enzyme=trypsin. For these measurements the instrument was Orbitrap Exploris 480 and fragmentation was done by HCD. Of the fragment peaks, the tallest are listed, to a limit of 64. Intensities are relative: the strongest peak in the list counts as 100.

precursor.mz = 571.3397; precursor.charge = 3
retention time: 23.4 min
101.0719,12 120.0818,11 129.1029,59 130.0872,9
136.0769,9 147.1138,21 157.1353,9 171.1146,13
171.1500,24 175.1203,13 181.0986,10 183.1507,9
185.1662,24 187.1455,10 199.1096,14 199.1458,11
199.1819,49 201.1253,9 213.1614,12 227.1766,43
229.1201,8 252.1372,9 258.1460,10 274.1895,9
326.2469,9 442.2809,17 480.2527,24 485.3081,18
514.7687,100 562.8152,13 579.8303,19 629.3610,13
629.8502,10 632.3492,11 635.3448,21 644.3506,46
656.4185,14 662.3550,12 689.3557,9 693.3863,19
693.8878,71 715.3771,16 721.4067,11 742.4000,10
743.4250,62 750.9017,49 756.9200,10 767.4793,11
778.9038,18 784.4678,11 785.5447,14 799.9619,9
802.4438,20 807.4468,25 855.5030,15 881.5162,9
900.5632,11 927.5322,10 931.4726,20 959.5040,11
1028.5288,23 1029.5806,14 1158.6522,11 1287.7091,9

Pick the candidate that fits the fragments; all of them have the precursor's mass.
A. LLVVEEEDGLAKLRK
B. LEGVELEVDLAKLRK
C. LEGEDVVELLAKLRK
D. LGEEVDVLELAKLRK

Chosen: A (LLVVEEEDGLAKLRK).

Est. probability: 0.99
Peak assignments: 129.10: y1-H2O, 130.09: y1-NH3, 147.11: y1, 199.18: a2, 227.18: b2, 326.25: b3, 442.28: y8-NH3^2, 579.83: y10^2, 635.34: y11-H2O^2, 644.35: y11^2, 693.89: y12^2, 743.43: y13^2, 785.54: y7, 799.96: y14^2, 900.56: y8, 1158.65: y10, 1287.71: y11